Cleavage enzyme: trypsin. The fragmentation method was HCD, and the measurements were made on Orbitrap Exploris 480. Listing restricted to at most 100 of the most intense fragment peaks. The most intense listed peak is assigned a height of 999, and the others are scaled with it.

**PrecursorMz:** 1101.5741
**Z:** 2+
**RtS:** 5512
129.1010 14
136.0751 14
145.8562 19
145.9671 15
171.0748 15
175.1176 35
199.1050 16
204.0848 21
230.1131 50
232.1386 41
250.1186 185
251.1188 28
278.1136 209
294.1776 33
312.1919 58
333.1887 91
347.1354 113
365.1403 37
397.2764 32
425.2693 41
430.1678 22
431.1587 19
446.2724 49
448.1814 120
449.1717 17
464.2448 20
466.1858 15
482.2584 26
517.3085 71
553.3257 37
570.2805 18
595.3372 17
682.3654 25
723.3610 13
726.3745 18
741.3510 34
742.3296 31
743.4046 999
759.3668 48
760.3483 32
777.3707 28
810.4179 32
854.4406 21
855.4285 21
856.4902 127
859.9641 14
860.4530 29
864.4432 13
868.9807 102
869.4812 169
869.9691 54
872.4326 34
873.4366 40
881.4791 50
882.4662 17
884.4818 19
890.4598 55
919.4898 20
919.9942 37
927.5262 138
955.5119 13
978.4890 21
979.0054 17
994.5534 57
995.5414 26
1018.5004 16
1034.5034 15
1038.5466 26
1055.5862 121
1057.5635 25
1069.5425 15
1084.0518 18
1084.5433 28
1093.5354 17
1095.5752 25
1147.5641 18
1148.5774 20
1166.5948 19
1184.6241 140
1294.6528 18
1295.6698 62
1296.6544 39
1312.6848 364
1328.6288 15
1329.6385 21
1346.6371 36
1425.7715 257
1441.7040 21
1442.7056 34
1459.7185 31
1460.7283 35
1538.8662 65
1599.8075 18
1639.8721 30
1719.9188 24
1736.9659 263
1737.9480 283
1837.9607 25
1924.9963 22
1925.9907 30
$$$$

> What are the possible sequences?
NYSTPTLIQEQAIPEALTGR
Confidence: 0.99
Other candidates: none

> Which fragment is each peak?
136.0751	immonium Y
175.1176	y1
232.1386	y2
250.1186	a2
278.1136	b2
312.1919	internal PTL
333.1887	y3
347.1354	b3-H2O
365.1403	b3
446.2724	y4
448.1814	b4-H2O
449.1717	b4-NH3
466.1858	b4
517.3085	y5
726.3745	y7-NH3
743.4046	y7
759.3668	b7-H2O
760.3483	b7-NH3
777.3707	b7
856.4902	y8
859.9641	y16-H2O++
860.4530	y16-NH3++
868.9807	y16++
869.4812	y16++ M+1
873.4366	b8-NH3
890.4598	b8
919.4898	y17++
919.9942	y17++ M+1
927.5262	y9
1018.5004	b9
1038.5466	y10-NH3
1055.5862	y10
1147.5641	b10
1148.5774	b10 M+1
1166.5948	y11-H2O
1184.6241	y11
1294.6528	y12-H2O
1295.6698	y12-NH3
1312.6848	y12
1328.6288	b12-H2O
1329.6385	b12-NH3
1346.6371	b12
1425.7715	y13
1441.7040	b13-H2O
1442.7056	b13-NH3
1459.7185	b13
1460.7283	b13 M+1
1538.8662	y14
1639.8721	y15
1719.9188	y16-NH3
1736.9659	y16
1924.9963	y18
1925.9907	y18 M+1